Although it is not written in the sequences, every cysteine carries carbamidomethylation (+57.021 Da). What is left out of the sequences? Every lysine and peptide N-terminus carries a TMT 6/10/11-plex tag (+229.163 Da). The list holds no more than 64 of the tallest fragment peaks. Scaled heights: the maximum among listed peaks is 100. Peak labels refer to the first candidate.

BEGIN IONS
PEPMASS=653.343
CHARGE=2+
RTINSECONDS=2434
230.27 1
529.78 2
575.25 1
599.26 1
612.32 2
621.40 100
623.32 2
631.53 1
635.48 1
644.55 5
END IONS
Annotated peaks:
ion	m/z
b5	599.26
prec-H2O++	644.55
Suggested sequence: GTGPGSGIQM[+15.9949]R
Assignment confidence: uncertain
Observed mass: 1304.671 Da

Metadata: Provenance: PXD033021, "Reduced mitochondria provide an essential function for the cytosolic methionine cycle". The biological source of the sample is Paratrimastix pyriformis. Sample details: material: cells; tmt channels: differential centrifugation subcellular fractions (LOPIT). The peptides come from proteins digested with trypsin. Mass spectrometer Orbitrap Fusion, fragmentation CID. Fragments were measured at unit resolution, so match them within 0.5 m/z.